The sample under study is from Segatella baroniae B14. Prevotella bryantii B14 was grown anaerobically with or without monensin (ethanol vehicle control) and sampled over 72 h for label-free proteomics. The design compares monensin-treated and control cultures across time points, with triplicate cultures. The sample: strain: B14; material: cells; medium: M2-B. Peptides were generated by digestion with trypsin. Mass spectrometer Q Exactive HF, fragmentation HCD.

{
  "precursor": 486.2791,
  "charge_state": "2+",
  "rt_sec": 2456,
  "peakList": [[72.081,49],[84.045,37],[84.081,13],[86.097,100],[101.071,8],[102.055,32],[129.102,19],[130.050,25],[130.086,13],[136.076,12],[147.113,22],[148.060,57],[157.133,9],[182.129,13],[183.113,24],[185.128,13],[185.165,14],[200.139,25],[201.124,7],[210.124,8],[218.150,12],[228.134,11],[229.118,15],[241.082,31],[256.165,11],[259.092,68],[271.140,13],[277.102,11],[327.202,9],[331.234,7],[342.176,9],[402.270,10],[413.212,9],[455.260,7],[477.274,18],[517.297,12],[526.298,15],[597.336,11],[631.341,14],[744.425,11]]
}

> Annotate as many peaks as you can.
y1 = 147.113; y2 = 218.150; y3 = 331.234; y4 = 402.270; y5 = 517.297; y6 = 631.341; y7 = 744.425; b2 = 228.134; b4 = 455.260; y1-H2O = 129.102; y1-NH3 = 130.086; y2-NH3 = 201.124; b2-H2O = 210.124; a1 = 101.071; a2 = 200.139; prec-H2O++ = 477.274; Imm-V = 72.081; Imm-Q-NH3 = 84.045; Imm-K-NH3 = 84.081; Imm-L/I = 86.097

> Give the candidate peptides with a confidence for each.
QVLNDALAK (prob. 0.99)
Probably co-isolated: LAAAQAAVEE, 2+, precursor 486.75. Ions: y1 = 148.060; b2 = 185.128; b3 = 256.165; y2 = 277.102; b4 = 327.202; b6 = 526.298; b7 = 597.336